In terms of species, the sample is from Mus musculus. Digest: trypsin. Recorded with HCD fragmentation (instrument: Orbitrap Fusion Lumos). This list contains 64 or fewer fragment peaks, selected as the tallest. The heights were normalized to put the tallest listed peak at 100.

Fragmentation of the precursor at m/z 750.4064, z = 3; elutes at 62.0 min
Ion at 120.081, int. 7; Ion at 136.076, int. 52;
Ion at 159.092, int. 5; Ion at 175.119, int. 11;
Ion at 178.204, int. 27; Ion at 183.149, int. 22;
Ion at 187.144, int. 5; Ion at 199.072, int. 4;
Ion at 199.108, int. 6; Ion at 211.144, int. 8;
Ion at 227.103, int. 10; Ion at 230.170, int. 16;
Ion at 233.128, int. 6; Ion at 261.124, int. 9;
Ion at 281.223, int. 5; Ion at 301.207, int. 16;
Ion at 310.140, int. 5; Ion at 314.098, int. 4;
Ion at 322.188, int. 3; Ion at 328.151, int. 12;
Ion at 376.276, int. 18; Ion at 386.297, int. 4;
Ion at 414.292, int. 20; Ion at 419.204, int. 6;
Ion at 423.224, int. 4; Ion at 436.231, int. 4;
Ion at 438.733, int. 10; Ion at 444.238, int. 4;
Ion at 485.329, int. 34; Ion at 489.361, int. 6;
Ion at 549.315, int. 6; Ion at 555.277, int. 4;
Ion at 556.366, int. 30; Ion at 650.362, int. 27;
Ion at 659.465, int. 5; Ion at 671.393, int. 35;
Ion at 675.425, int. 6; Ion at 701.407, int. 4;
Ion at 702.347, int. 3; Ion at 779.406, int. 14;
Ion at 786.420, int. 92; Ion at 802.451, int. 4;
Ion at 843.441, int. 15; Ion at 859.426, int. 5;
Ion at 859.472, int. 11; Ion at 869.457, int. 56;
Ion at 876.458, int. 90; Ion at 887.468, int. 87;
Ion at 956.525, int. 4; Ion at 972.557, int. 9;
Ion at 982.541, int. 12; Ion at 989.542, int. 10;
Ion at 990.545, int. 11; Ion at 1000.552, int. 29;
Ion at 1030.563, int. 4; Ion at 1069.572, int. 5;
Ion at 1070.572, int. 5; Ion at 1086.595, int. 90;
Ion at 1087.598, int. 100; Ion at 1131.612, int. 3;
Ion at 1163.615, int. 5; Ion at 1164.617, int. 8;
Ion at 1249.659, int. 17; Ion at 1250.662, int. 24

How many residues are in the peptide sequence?
Length: 18 residues.

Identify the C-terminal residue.
Arginine, written R.

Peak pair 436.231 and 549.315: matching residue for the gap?
Delta = 113.084; match: leucine or isoleucine (L/I) (residue mass 113.084).

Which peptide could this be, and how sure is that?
{"(tmt)-ALAADDTIYPLPETLNFR": "confident"}

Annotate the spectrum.
immonium F 120.081; immonium Y 136.076; y(1) 175.119; int(PL-CO) 183.149; int(PE-CO) 199.108; int(PL) 211.144; int(PE) 227.103; cleaved tag 230.170; int(YP-CO) 233.128; int(YP) 261.124; b(1) 301.207; int(PET-H2O) 310.140; y(2) 322.188; int(PET) 328.151; a(2) 386.297; b(2) 414.292; y(3)-NH3 419.204; y(3) 436.231; y(7)++ 438.733; b(3) 485.329; y(4) 549.315; int(PETLN) 555.277; b(4) 556.366; y(5) 650.362; b(5) 671.393; int(PETLNF) 702.347; y(6) 779.406; b(6) 786.420; y(7)-NH3 859.426; a(7) 859.472; b(7)-H2O 869.457; y(7) 876.458; b(7) 887.468; a(8) 972.557; b(8)-H2O 982.541; y(8) 989.542; y(8) iso1 990.545; b(8) 1000.552; y(9)-NH3 1069.572; y(9)-NH3 iso1 1070.572; y(9) 1086.595; y(9) iso1 1087.598; b(9) 1163.615; b(9) iso1 1164.617; y(10) 1249.659; y(10) iso1 1250.662

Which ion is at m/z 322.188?
m/z 322.188 is y(2): the last 2 residues (FR), charge 1+.

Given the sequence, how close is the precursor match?
Against the calculated m/z of 750.4054, the error is +1.4 ppm.

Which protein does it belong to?
Quinone oxidoreductase (Cryz, P47199), residues 107 to 124.